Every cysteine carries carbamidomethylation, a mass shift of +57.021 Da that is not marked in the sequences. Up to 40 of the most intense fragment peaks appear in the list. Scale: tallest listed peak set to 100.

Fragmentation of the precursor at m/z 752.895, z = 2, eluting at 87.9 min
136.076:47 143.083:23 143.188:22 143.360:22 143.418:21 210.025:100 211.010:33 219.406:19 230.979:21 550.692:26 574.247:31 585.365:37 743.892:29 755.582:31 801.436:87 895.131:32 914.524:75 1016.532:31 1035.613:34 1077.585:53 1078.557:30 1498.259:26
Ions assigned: 136.076: imm. Y; 574.247: b5-NH3; 585.365: y5; 743.892: prec-H2O²⁺; 801.436: y7; 914.524: y8; 1077.585: y9
Top candidate: QADLYISEGLHPR[Label:13C(6)]
Assignment confidence: probable
Bonds covered: 4 of 12
Observed mass: 1503.775 Da
Order taken from the database: Q1-L4, S7-E8, G9-R13

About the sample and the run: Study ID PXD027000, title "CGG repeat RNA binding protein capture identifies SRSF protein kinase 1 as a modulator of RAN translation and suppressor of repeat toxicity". The sample analysed here came from Homo sapiens. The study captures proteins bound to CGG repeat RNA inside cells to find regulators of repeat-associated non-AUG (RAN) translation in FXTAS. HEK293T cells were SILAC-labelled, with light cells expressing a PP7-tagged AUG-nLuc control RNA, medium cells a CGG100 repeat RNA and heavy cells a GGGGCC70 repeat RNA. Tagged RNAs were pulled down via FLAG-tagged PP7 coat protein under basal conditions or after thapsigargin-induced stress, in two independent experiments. Sample conditions: strain: HEK293T; material: cells; extract: FLAG pull-down of PP7-tagged RNA. Protein digestion was performed with trypsin. MS instrument: Orbitrap Fusion | fragmentation: HCD.